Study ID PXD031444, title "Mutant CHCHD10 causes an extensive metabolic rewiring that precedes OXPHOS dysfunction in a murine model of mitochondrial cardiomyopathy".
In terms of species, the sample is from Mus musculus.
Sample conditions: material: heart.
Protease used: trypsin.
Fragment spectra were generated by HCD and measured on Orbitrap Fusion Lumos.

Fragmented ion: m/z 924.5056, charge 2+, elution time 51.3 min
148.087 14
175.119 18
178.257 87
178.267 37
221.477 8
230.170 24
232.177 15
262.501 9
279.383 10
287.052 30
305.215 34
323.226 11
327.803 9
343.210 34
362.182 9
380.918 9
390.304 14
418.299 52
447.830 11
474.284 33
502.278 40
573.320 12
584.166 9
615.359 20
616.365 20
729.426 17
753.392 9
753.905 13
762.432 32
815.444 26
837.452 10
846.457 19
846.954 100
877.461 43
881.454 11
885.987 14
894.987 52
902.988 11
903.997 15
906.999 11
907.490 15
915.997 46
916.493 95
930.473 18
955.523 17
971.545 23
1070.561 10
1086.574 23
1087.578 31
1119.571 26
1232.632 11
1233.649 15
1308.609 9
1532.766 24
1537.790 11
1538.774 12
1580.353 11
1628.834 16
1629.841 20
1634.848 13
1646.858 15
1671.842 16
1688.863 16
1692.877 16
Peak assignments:
- y_1 +R, 175.119
- y_3 +PA, 343.210
- y_6 +MVR, 729.426
- y_8 +LE, 971.545
- y_9 +D, 1086.574
- b_1 +[TMTpro]-L, 418.299
- b_4 +TQD, 762.432
- b_5 +D, 877.461
- b_12++, 837.452
- a_1, 390.304
- p-NH3++, 915.997
- cleaved tag, 305.215
- p-NH3++ 13C, 916.493
Top candidate: [TMTpro]-LTQDDLEMVRPAR (confidence 0.99)
Modifications: a TMTpro tag on the N-terminus
Mass error: +3.8 ppm
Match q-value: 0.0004
Taxon: Mus musculus
Measured neutral mass: 1846.997 Da